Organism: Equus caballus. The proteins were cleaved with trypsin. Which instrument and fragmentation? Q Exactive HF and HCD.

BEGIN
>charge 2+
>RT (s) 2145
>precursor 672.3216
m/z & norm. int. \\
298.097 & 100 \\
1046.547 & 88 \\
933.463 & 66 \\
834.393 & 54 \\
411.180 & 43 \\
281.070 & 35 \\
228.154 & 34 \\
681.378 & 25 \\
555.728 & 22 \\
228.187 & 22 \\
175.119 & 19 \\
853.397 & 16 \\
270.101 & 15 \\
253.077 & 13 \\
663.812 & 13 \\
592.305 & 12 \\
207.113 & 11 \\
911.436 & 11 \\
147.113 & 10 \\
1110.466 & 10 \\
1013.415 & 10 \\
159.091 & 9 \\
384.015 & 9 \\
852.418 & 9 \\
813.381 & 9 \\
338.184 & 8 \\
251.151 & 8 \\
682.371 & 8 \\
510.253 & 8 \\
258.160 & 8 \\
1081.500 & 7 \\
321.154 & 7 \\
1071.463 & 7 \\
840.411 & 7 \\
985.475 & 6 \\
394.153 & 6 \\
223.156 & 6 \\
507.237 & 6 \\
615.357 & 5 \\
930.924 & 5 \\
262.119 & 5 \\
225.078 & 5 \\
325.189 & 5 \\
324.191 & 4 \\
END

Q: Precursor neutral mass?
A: The m/z less the proton mass (1.00728), all multiplied by 2, is 1342.629 Da.

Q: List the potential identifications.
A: C(cam)HLVYFWYR
Confidence in the match: almost certain, 99%
Alternatives: n/a

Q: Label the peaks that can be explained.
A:
298.097,b2
1046.547,y7
933.463,y6
834.393,y5
411.180,b3
175.119,y1
270.101,a2
663.812,prec-NH3^2
592.305,y8^2
159.091,immonium W
338.184,y2
251.151,int HL
510.253,b4
321.154,y2-NH3
223.156,int HL-CO
507.237,y3-NH3